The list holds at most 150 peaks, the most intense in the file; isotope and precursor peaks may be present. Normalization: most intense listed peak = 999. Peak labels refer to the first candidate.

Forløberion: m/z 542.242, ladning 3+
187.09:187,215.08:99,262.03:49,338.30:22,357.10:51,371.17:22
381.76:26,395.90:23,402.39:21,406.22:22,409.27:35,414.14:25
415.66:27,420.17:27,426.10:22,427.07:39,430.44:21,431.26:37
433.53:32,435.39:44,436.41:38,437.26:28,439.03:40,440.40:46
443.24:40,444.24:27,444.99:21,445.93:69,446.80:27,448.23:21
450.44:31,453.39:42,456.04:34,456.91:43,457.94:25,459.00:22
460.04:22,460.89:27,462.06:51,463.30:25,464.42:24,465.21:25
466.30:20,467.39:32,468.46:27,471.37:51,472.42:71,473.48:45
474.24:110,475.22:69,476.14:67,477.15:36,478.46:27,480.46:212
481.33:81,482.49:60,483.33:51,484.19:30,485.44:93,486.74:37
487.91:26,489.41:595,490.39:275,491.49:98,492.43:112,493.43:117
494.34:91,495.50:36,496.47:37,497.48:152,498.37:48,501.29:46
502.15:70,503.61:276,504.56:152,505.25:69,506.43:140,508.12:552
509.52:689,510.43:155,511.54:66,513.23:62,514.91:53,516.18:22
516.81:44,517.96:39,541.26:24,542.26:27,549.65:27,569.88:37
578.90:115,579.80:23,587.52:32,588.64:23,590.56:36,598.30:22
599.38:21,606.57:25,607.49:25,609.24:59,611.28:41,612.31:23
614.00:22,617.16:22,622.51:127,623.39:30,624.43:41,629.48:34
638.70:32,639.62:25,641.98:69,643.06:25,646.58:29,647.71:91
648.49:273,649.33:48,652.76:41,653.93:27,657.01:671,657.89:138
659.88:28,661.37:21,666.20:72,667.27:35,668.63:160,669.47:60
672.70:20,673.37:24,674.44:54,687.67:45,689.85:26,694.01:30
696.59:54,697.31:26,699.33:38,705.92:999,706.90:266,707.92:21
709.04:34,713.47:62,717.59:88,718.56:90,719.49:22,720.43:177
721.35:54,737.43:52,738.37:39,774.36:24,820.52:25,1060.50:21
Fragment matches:
m/z 609.24: y(5)
m/z 737.43: y(7)
m/z 578.90: y(11)^2
m/z 622.51: y(12)^2
m/z 705.92: y(13)^2
m/z 215.08: b(2)
m/z 480.46: b(9)^2
m/z 657.01: y(13)-H3PO4^2
m/z 503.61: b(11)-H3PO4^2
m/z 187.09: a(2)
m/z 509.52: p-H3PO4^3
Match: TLS[Phospho]SPHGQAGSSPYR
Reliability: 0.55
Other candidates: TLSS[Phospho]PHGQAGSSPYR, probability 0.45

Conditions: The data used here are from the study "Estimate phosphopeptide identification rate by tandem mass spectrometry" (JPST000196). The material is from Arabidopsis thaliana. Experimental condition: material: whole cell extract phosphopeptides; treatment: in vitro kinase reaction with SnRK2.6; extract: phosphopeptide enrichment; atp label: 16O4-ATP and 18O4-ATP reactions mixed. The proteins had been digested by trypsin. Instrument used: LTQ Orbitrap Velos. Fragment masses are of low resolution, good to about 0.5 m/z.